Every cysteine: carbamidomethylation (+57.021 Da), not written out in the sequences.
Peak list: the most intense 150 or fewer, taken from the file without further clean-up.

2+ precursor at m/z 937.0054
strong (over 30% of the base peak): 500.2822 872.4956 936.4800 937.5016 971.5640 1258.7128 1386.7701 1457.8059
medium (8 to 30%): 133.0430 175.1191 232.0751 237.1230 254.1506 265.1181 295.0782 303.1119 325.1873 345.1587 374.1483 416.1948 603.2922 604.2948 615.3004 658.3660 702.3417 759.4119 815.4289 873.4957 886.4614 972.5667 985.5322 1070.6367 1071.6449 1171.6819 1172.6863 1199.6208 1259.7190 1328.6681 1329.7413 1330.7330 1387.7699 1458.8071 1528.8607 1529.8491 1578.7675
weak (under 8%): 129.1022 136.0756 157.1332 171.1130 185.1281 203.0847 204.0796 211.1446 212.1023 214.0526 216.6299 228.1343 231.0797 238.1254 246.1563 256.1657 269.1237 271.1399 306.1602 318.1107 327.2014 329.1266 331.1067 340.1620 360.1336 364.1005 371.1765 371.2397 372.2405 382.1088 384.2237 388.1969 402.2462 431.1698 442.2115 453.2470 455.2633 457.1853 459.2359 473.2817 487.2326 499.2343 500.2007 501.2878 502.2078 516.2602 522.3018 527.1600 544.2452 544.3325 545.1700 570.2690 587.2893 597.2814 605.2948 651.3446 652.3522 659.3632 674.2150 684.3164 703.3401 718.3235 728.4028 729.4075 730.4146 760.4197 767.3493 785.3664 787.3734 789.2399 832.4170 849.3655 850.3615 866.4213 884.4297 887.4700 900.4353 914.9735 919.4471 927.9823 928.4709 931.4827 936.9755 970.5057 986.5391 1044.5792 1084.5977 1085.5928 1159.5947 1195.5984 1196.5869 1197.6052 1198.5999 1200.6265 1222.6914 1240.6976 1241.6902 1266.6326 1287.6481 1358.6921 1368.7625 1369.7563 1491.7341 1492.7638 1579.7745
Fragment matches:
175.1191,y1 +R
402.2462,y4 +GGL
473.2817,y5 +A
658.3660,y7 +NA
759.4119,y8 +T
872.4956,y9 +L
971.5640,y10 +V
1070.6367,y11 +V
1171.6819,y12 +T
1258.7128,y13 +S
1329.7413,y14 +A
1386.7701,y15 +G
1457.8059,y16 +A
729.4075,y16++
1528.8607,y17 +A
185.1281,b2 +LA
345.1587,b3 +C
416.1948,b4 +A
487.2326,b5 +A
615.3004,b7 +GA
1240.6976,y13-H2O
1368.7625,y15-H2O
1369.7563,y15-NH3
597.2814,b7-H2O
684.3164,b8-H2O
785.3664,b9-H2O
884.4297,b10-H2O
157.1332,a2
459.2359,a5
171.1130,internal GL
204.0796,internal AC-CO
228.1343,internal GGL
232.0751,internal AC
271.1399,internal AAGA
303.1119,internal ACA
360.1336,internal CAAG
374.1483,internal ACAA
133.0430,imm. C(cam)
659.3632,y7 iso1
760.4197,y8 iso1
873.4957,y9 iso1
972.5667,y10 iso1
1071.6449,y11 iso1
1172.6863,y12 iso1
1241.6902,y13-H2O iso1
1259.7190,y13 iso1
1387.7699,y15 iso1
1458.8071,y16 iso1
Best candidate: LACAAGASTVVLTNAAGGLR (high)
Modifications: only the fixed ones | Chemical formula: C78H137N25O26S | Calculated monoisotopic mass: 1871.9887 Da | Precursor mass error: +4.0 ppm | Matched intensity: 49% | Backbone bonds with an ion: 15 of 19 | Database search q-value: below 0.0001 | From protein: Purine nucleoside phosphorylase (deoD, Q0RRF7) | Location: 108-127 | Organism: Frankia alni | Neutral mass: 1871.996 Da | Residues whose order the peaks leave open: L1-A2, N14-A15, G17-L19

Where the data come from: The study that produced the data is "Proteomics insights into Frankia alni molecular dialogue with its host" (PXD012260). Origin (species): Frankia alni ACN14a. Recorded for this sample: strain: ACN14a. Protein cleavage by trypsin. The data come from Q Exactive.